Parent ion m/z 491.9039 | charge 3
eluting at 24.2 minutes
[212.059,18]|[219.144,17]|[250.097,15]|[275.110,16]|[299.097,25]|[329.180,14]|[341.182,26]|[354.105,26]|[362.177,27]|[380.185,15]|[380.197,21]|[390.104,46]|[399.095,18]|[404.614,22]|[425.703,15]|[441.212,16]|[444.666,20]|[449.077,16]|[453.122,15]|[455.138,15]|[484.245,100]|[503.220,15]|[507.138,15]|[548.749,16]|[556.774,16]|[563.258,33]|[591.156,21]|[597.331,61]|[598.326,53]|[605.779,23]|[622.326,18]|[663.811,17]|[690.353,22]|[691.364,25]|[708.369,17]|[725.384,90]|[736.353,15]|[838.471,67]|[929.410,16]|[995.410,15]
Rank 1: FVDNC(cam)LQLHEAK (0.90)
Modified residues: carbamidomethylation on C5
Formula: C64H100N18O20S
Calculated monoisotopic mass: 1472.7082 Da
Mass error: -12.4 ppm
Explained intensity: 44%
Bonds covered: 6 of 11
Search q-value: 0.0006
Observed mass: 1472.690 Da
Peptide ends: one end was not made by the enzyme
Annotation:
a2: 219.144
y3-H2O: 329.180
int. DNC(cam): 390.104
y4: 484.245
y9^2: 556.774
y5: 597.331
y10-NH3^2: 605.779
y11^2: 663.811
y6-NH3: 708.369
y6: 725.384
y7: 838.471

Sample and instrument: Sample conditions: organism: Macaca fascicularis; material: sperm. The enzyme used for digestion was trypsin. Instrument: timsTOF Pro.